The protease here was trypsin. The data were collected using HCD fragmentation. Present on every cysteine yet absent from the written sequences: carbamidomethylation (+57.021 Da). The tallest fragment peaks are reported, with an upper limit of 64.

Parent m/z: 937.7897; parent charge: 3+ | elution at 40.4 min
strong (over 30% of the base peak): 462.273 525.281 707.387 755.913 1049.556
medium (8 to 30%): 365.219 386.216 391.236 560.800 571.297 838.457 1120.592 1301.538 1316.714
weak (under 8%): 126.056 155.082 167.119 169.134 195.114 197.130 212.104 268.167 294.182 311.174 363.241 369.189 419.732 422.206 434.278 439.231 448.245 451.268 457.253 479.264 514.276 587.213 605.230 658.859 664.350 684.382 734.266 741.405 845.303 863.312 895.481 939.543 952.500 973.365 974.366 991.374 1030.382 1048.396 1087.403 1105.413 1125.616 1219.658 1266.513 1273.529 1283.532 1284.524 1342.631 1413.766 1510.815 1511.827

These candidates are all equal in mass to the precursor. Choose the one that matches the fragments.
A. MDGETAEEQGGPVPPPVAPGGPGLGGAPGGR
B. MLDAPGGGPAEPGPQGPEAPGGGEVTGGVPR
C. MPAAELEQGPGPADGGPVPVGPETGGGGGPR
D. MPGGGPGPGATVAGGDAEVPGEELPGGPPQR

MDGETAEEQGGPVPPPVAPGGPGLGGAPGGR, choice A. Tally of matched b and y ions: 29 for A, 0 for B, 1 for C and 0 for D.

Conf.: 99%
Assignments:
m/z 755.913: y(18)^2
m/z 1049.556: y(13)
m/z 525.281: y(13)^2
m/z 707.387: y(17)^2
m/z 462.273: int. PPPVA
m/z 571.297: y(7)
m/z 1301.538: b(13)
m/z 391.236: int. PVPP
m/z 1316.714: y(16)
m/z 1120.592: y(14)
m/z 560.800: y(14)^2
m/z 838.457: y(10)
m/z 386.216: y(4)
m/z 365.219: int. PPVA
m/z 1413.766: y(17)
m/z 169.134: int. PV-CO
m/z 952.500: y(12)
m/z 1511.827: y(18) iso1
m/z 1105.413: b(11)
m/z 1284.524: b(13)-H2O iso1
m/z 1510.815: y(18)
m/z 658.859: y(16)^2
m/z 1283.532: b(13)-H2O
m/z 419.732: y(10)^2
m/z 195.114: int. PP
m/z 895.481: y(11)
m/z 514.276: y(6)
m/z 991.374: b(9)
m/z 294.182: int. PVP
m/z 734.266: b(7)
m/z 479.264: int. PVAPGG
m/z 863.312: b(8)
m/z 268.167: int. PVA
m/z 212.104: int. GGP
m/z 197.130: int. PV
m/z 1087.403: b(11)-H2O
m/z 1048.396: b(10)
m/z 155.082: int. GP
m/z 684.382: y(8)
m/z 167.119: int. PP-CO
m/z 741.405: y(9)
m/z 448.245: y(11)^2
m/z 587.213: b(6)-H2O
m/z 605.230: b(6)
m/z 845.303: b(8)-H2O
m/z 369.189: y(4)-NH3
m/z 974.366: b(9)-H2O iso1
m/z 973.365: b(9)-H2O
m/z 457.253: y(5)
m/z 311.174: int. GGPV
m/z 1219.658: y(15)
m/z 1030.382: b(10)-H2O